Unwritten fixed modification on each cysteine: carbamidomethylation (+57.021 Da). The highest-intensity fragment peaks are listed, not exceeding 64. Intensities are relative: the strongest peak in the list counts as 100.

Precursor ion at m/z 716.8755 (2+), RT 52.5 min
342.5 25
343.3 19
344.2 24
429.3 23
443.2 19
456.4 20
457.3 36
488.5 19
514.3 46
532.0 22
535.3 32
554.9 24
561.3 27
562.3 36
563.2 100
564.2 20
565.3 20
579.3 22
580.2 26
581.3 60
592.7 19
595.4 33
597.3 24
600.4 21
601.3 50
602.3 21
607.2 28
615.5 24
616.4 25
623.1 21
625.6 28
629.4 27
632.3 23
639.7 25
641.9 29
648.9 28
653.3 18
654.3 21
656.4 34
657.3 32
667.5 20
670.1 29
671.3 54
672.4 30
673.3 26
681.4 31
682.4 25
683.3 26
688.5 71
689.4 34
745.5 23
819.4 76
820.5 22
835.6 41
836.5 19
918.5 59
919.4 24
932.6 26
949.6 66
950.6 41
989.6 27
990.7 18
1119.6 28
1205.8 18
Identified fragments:
y4: 514.3
y5 +S: 601.3
y6 +S: 688.5
y7 +F: 835.6
y8 +N: 949.6
y9^2 +I: 532.0
y10 +G: 1119.6
y12^2 +LE: 681.4
b7: 745.5
a4: 343.3
a5: 456.4
y5 isotope: 602.3
y6 isotope: 689.4
y7 isotope: 836.5
y8 isotope: 950.6
Matches:
  ALEGINFSSPIER: near certain
Modifications: none
Molecular formula: C63H101N17O21
Calculated monoisotopic mass: 1431.7358 Da
Backbone bonds with an ion: 8 of 12
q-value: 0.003
Protein match: Putative Unc104-like kinesin (TCDM_07835, V5ATR8)
Residues: 598-610
Organism: Trypanosoma cruzi
Measured neutral mass: 1431.736 Da
Order taken from the database: L2-E3, P10-R13

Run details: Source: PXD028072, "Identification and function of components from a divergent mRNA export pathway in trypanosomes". This sample is of Trypanosoma cruzi Dm28c origin. Recorded for this sample: strain: Dm28c; genotype: wild type. The digestion used trypsin. Mass spectrometer used: LTQ Orbitrap XL ETD. MS2 resolution: low (0.5 m/z tolerance).